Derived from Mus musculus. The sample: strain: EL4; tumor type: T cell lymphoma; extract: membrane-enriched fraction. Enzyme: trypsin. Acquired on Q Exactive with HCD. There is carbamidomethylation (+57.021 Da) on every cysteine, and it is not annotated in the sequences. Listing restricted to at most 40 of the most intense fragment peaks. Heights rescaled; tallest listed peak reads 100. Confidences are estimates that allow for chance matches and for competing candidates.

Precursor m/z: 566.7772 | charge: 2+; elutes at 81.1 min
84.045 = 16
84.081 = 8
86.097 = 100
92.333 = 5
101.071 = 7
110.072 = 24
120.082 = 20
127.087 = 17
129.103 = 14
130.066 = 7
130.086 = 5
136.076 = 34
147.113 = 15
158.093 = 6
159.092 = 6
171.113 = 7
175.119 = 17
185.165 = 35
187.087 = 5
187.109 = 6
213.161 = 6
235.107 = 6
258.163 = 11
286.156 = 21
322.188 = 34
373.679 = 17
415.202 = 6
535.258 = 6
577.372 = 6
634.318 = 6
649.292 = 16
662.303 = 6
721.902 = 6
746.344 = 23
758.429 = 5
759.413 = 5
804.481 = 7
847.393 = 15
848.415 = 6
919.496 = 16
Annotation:
m/z 120.082: imm(F)
m/z 158.093: y1-17
m/z 159.092: imm(W)
m/z 175.119: y1
m/z 258.163: a2
m/z 286.156: b2
m/z 322.188: y2
m/z 373.679: y6(2+)
m/z 415.202: y7-18(2+)
m/z 649.292: y5
m/z 746.344: y6
m/z 847.393: y7
Possible peptides:
- VWTPPDDFR | 0.99
Bond coverage: 5 of 8 | Precursor neutral mass: 1131.540 Da